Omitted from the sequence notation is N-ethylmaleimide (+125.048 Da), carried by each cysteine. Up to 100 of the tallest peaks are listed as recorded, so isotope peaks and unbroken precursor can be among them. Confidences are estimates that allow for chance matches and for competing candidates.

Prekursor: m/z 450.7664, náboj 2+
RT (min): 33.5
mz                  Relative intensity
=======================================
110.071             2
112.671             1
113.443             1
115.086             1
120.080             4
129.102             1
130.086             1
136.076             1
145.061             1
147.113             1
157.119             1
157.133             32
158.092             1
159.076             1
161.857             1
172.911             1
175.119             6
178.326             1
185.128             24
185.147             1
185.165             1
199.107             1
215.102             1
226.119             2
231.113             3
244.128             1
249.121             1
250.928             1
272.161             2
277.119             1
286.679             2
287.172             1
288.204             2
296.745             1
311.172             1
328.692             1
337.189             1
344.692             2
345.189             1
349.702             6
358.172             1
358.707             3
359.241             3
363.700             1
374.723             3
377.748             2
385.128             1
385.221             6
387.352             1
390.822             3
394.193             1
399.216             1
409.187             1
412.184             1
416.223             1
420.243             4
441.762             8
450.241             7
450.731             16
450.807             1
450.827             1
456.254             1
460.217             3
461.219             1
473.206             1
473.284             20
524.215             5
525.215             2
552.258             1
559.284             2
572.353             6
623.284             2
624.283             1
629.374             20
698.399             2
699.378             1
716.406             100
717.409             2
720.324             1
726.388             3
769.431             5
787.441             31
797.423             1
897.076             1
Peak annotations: SG internal = 145.061 | a2 = 157.133 | y1-NH3 = 158.092 | AS internal = 159.076 | y1 = 175.119 | b2 = 185.128 | SGV-H2O internal = 226.119 | SGV internal = 244.128 | b3 = 272.161 | y5^2 = 286.679 | y2 = 288.204 | b4-H2O = 311.172 | y7-H2O^2 = 349.702 | SGVN internal = 358.172 | y7^2 = 358.707 | y3 = 359.241 | y8-H2O^2 = 385.221 | precursor-H2O^2 = 441.762 | y4-NH3 = 456.254 | y4 = 473.284 | y5 = 572.353 | y6 = 629.374 | y7-H2O = 698.399 | y7-NH3 = 699.378 | y7 = 716.406 | y7+i = 717.409 | y8-H2O = 769.431 | y8 = 787.441
Putative peptide: LASGVNALR (prob. 99%)
PTMs: none
Chemical formula: C38H69N13O12
Share of listed intensity explained: 75%
Backbone bonds with an ion: 8 of 8
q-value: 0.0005

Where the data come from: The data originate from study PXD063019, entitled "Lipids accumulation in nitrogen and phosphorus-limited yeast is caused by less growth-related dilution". Organisms in this study: Yarrowia lipolytica and Rhodotorula toruloides. Experimental condition: strain: IFO0880; material: cells; method: label-free data-dependent acquisition, Orbitrap Fusion Lumos. Protein digestion was performed with trypsin. Fragmentation: HCD.